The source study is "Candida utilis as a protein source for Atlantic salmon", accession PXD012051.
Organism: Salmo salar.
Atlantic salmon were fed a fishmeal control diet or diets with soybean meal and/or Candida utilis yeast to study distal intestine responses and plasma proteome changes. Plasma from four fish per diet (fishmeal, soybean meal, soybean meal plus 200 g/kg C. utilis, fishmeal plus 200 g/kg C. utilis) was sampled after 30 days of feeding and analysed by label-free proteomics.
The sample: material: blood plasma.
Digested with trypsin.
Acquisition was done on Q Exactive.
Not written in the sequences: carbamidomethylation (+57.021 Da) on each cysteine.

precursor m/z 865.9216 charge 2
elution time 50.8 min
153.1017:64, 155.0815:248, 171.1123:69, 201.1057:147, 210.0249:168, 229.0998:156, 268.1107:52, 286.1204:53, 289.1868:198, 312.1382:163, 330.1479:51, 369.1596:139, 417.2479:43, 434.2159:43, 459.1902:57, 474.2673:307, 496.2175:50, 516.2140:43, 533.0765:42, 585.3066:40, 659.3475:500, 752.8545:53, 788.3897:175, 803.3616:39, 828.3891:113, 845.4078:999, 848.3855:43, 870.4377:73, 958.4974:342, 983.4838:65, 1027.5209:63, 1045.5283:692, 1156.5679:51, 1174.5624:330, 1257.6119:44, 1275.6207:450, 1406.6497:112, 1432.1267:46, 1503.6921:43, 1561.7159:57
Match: AVGPMTESLGEGQGQAAK (confidence 99%)
Modifications: none | Elemental formula: C71H119N21O27S | Calculated mass: 1729.8305 Da | Mass error: -1.1 ppm | Share of listed intensity explained: 86% | Protein match: Apolipoprotein A-II (apoa2, A0A1S3N7Q2) | Taxon: Salmo salar | Cleavage: one end was not made by the enzyme | Order not shown by the fragments: A1-V2, G12-Q13, A16-K18
Matched peaks: 153.1017 (b2-H2O) | 155.0815 (int GP) | 171.1123 (b2) | 201.1057 (int PM-CO) | 229.0998 (int PM) | 286.1204 (int GPM) | 289.1868 (y3) | 312.1382 (int PMT-H2O) | 330.1479 (int PMT) | 417.2479 (y4) | 459.1902 (int PMTE) | 474.2673 (y5) | 585.3066 (y6-NH3) | 659.3475 (y7) | 788.3897 (y8) | 828.3891 (y9-NH3) | 845.4078 (y9) | 958.4974 (y10) | 1027.5209 (y11-H2O) | 1045.5283 (y11) | 1156.5679 (y12-H2O) | 1174.5624 (y12) | 1257.6119 (y13-H2O) | 1275.6207 (y13) | 1406.6497 (y14) | 1503.6921 (y15)